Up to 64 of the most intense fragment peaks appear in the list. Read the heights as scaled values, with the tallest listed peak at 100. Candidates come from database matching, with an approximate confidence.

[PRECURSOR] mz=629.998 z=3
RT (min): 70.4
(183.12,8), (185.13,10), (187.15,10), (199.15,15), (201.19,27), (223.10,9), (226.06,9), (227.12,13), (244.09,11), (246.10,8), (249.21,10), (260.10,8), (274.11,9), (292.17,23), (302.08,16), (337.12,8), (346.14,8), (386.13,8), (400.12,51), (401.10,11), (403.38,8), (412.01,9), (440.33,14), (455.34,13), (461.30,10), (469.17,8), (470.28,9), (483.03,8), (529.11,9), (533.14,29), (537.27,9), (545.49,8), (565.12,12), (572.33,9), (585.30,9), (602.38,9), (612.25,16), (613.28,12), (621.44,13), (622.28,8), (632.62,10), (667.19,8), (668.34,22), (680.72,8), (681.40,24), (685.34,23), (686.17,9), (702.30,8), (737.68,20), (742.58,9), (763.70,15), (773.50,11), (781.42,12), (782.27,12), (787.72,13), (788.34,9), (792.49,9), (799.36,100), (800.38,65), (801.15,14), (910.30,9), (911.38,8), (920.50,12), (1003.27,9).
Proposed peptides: {"SLAEGNLLYQPQLDAQK": "confident"}
Elemental formula: C83H134N22O28
Theoretical neutral mass: 1886.9738 Da
Backbone bonds with an ion: 7 of 16
Protein match: Vacuolar protein sorting-associated protein 37B (Vps37b, Q8R0J7)
Location: 54-70
Assignments: 799.36 [y7], 800.38 [y7 13C], 400.12 [b8^2 or y7^2], 201.19 [b2], 685.34 [b7], 668.34 [b7-NH3], 781.42 [y7-H2O or b8-NH3], 244.09 [a3], 461.30 [y4], 602.38 [y10^2], 572.33 [b6], 686.17 [b7 13C], 702.30 [y6], 346.14 [y3], 545.49 [b10^2], 183.12 [b2-H2O], 667.19 [b7-H2O]

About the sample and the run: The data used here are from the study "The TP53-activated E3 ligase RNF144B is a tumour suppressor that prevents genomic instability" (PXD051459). Source species: Mus musculus. Digestion of the proteins employed trypsin. Fragment spectra were generated by HCD and measured on Orbitrap Eclipse. The fragment scans are low resolution (about ±0.5 m/z).